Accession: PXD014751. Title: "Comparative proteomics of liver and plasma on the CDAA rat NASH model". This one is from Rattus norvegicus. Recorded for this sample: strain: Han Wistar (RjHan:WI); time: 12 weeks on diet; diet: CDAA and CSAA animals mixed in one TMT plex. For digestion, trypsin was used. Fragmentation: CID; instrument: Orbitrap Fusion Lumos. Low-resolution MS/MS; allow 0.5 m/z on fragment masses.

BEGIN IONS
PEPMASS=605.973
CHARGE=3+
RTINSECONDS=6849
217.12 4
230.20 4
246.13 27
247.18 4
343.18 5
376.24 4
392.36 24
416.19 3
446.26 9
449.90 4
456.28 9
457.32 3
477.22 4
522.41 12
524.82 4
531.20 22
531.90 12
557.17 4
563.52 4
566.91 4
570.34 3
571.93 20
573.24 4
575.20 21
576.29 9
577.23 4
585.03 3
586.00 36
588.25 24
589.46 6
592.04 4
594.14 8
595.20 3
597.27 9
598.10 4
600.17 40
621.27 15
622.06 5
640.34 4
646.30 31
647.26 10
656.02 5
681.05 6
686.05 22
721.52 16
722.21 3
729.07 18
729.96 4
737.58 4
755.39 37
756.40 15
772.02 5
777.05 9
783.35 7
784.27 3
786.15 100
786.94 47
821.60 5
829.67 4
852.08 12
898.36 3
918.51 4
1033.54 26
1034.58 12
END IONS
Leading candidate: (tmt)-ILPSDYDHAEAEAR
Probability correct: 99%
Also possible: -
Modified residues: a TMT 6/10/11-plex tag on the N-terminus; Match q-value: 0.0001; Protein match: Calumenin (Calu, O35783); Protein positions: 258-271; Precursor neutral mass: 1814.897 Da; Stretches of unproven order: P3-S4
Assigned peaks: b12++ at 786.15 | precursor-H2O+++ at 600.17 | b5 at 755.39 | b8++ at 586.00 | y6 at 646.30 | y2 at 246.13 | b7 at 1033.54 | y7++ at 392.36 | y9++ at 531.20 | b10++ at 686.05 | y5 at 575.20 | b11++ at 721.52 | b5 M+1 at 756.40 | b9++ at 621.27 | b7 M+1 at 1034.58 | y9-H2O++ at 522.41 | y6 M+1 at 647.26 | y5 M+1 at 576.29 | y4 at 446.26 | b12-H2O++ at 777.05 | b2 at 456.28 | y7 at 783.35 | b13++ at 821.60 | b1 at 343.18 | b4 at 640.34 | y8++ at 449.90 | b6 at 918.51 | y5-H2O at 557.17 | y8 at 898.36 | y7 M+1 at 784.27 | b2 M+1 at 457.32